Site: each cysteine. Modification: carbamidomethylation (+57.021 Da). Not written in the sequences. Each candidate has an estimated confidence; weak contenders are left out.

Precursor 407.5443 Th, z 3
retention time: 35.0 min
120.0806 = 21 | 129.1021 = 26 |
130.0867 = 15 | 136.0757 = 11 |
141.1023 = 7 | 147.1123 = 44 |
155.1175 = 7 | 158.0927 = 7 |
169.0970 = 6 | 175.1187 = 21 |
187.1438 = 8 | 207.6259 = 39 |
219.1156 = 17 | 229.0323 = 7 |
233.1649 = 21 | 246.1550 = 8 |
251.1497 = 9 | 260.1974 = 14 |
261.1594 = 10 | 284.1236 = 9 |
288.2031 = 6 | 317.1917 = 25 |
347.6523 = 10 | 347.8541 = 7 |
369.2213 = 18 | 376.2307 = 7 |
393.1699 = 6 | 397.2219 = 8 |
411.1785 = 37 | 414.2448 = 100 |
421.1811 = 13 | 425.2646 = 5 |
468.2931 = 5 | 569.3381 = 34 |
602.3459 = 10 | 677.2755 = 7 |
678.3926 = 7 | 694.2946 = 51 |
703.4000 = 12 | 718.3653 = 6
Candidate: CIHPADIPAAR [near certain]
Share of listed intensity explained: 52%; Protein: Threonine synthase-like 1 (THNSL1, Q8IYQ7); Protein positions: 299-309; Taxon: Homo sapiens; Measured neutral mass: 1219.611 Da; Order not fixed by the main ion series: C1-H3, P4-D6
Assignments:
120.0806 = 21 "?" | 129.1021 = 26 "?" |
130.0867 = 15 "?" | 136.0757 = 11 "?" |
141.1023 = 7 "internal PA-CO" | 147.1123 = 44 "?" |
155.1175 = 7 "?" | 158.0927 = 7 "y1-NH3" |
169.0970 = 6 "internal PA" | 175.1187 = 21 "y1" |
187.1438 = 8 "?" | 207.6259 = 39 "y4^2" |
219.1156 = 17 "?" | 229.0323 = 7 "?" |
233.1649 = 21 "?" | 246.1550 = 8 "y2" |
251.1497 = 9 "internal IH" | 260.1974 = 14 "?" |
261.1594 = 10 "?" | 284.1236 = 9 "internal PAD" |
288.2031 = 6 "?" | 317.1917 = 25 "y3" |
347.6523 = 10 "b6^2" | 347.8541 = 7 "?" |
369.2213 = 18 "?" | 376.2307 = 7 "?" |
393.1699 = 6 "b3-H2O" | 397.2219 = 8 "y4-NH3" |
411.1785 = 37 "b3" | 414.2448 = 100 "y4" |
421.1811 = 13 "internal HPAD" | 425.2646 = 5 "?" |
468.2931 = 5 "?" | 569.3381 = 34 "?" |
602.3459 = 10 "?" | 677.2755 = 7 "?" |
678.3926 = 7 "?" | 694.2946 = 51 "b6" |
703.4000 = 12 "?" | 718.3653 = 6 "?"

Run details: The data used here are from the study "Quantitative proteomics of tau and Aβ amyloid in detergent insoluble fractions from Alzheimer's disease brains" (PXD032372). The sample material stems from Homo sapiens. The sample: material: frontal cortex; clinical group: Alzheimer's disease. Peptides were generated by digestion with trypsin. Acquisition details: instrument Orbitrap Eclipse, fragmentation HCD.